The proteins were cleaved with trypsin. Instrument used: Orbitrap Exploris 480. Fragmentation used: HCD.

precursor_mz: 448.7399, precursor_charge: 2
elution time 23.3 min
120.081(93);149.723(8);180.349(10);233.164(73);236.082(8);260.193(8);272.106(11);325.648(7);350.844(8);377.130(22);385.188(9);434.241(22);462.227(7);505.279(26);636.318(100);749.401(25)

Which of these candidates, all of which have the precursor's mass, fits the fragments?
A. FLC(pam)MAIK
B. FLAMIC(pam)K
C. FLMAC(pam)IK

C: FLMAC(pam)IK.

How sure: very likely, 90%
Labelled peaks: 260.193 [y2 +IK] | 434.241 [y3 +C(pam)] | 505.279 [y4 +A] | 636.318 [y5 +M] | 749.401 [y6 +L] | 233.164 [a2] | 377.130 [internal MAC(pam)] | 120.081 [immonium F]